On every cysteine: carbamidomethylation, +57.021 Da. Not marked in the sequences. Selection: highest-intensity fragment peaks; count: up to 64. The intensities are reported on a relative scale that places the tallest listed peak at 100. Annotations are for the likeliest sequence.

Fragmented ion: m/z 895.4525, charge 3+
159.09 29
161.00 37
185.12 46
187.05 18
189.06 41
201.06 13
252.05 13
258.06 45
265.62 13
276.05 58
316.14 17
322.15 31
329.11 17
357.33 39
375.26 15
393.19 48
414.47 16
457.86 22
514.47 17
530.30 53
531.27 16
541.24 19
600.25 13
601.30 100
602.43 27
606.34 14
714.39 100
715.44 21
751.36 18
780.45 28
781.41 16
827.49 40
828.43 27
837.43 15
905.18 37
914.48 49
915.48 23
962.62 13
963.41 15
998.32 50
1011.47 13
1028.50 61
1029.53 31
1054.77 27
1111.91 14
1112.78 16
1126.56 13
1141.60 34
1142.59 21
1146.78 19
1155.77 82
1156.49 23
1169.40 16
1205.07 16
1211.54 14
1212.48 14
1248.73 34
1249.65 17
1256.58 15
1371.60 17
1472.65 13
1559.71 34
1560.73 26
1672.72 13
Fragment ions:
161.00	a2
185.12	y1
189.06	b2
258.06	b3-H2O
265.62	y4^2
276.05	b3
322.15	y2
375.26	b4 or y3-H2O
393.19	y3
414.47	y7^2
457.86	y8^2 or y12^3
530.30	y4
531.27	y4 iso1
601.30	y5
602.43	y5 iso1
714.39	y6
715.44	y6 iso1
780.45	y14^2
827.49	y7
828.43	y7 iso1
837.43	y15^2
905.18	y16^2
914.48	y8
915.48	y8 iso1
962.62	y17^2
998.32	y18^2
1011.47	y9-NH3
1028.50	y9
1029.53	y9 iso1
1054.77	y19^2
1111.91	y20^2
1141.60	y10
1142.59	y10 iso1
1146.78	b22^2 or y21-H2O^2
1155.77	y21^2
1205.07	y22^2
1248.73	y23^2
1256.58	y11
1371.60	y12
1472.65	y13
1559.71	y14
1560.73	y14 iso1
1672.72	y15
Putative peptide: GMSVSDLADK(+8.01)LSTDDLNSLIAHAHR(+10.01) [near certain]
Molecular formula: C99[13C]12H184N28[15N]6O40S
Calculated mass: 2683.3354 Da
Precursor error: +0.1 ppm
Bond coverage: 23 of 24
Protein: MICOS complex subunit MIC60 (IMMT, Q16891)
Taxon: Homo sapiens
Precursor neutral mass: 2683.336 Da

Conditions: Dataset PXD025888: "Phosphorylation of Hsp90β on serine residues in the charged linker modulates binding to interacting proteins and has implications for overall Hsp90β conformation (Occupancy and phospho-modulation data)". The sample is from Homo sapiens. The measurements were made on Orbitrap Fusion. Fragment m/z values are accurate only to about 0.5.